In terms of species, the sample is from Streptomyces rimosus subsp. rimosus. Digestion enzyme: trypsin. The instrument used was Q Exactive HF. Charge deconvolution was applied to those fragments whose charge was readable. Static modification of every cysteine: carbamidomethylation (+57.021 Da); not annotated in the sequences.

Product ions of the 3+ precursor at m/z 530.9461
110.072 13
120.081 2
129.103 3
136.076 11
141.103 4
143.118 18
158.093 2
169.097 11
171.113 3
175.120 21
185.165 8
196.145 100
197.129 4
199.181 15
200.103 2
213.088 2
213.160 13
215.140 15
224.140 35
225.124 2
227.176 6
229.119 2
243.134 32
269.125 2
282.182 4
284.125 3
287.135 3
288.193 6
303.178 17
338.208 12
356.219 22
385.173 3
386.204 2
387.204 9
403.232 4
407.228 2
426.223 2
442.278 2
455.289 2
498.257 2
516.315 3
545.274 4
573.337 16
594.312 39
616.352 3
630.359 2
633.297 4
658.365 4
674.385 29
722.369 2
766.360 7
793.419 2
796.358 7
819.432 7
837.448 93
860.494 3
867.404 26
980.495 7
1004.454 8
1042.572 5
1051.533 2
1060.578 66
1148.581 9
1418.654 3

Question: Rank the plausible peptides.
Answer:
#1 LLTDPAITGDPANHR (prob. 0.99)

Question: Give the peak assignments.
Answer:
- y1, 175.120
- y3, 426.223
- y5, 594.312
- y7, 766.360
- y8, 867.404
- y9, 980.495
- y10, 1051.533
- y11, 1148.581
- b2, 227.176
- y1-NH3, 158.093
- a2, 199.181
- imm(H), 110.072